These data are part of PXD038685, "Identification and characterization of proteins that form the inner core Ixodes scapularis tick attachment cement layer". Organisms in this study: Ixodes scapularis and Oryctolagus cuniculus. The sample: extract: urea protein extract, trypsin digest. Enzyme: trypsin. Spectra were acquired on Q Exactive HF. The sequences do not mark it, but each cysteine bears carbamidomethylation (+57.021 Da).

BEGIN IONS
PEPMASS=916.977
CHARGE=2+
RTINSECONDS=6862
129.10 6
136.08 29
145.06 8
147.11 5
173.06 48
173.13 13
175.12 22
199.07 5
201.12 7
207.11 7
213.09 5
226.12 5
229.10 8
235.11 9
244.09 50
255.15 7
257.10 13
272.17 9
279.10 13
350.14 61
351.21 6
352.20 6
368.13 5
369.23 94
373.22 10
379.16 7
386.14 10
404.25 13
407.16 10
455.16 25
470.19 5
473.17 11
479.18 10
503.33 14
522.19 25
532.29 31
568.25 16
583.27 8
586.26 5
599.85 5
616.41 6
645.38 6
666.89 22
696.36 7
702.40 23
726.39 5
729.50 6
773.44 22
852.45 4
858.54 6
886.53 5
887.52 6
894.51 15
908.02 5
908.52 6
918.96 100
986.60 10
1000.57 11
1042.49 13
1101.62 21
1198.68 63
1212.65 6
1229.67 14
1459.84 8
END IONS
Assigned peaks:
147.11,y1+
404.25,y4+
503.33,y5+
616.41,y6+
729.50,y7+
858.54,y8+
986.60,y10+
1101.62,y11+
1198.68,y12+
599.85,y12++
173.06,b1+
244.09,b2+
407.16,b3+
522.19,b4+
129.10,y1-H2O+
145.06,a1+
379.16,a3+
350.14,internal AYD
470.19,internal PDGAE
136.08,imm(Y)
Proposed peptides:
#1 [+43.0058]-EAYDLPDGAELIVGSIK (probable, 90%)
Formula: C81H129N19O29 | Share of listed intensity explained: 38% | Taxon: Ixodes scapularis
Looks chimeric with: CLESIQTNLAGLYPPR [z=2] - y1+ 175.12, y2+ 272.17, y3+ 369.23, y4+ 532.29, y5+ 645.38, y6+ 702.40, y7+ 773.44, y9+ 1000.57, y11+ 1229.67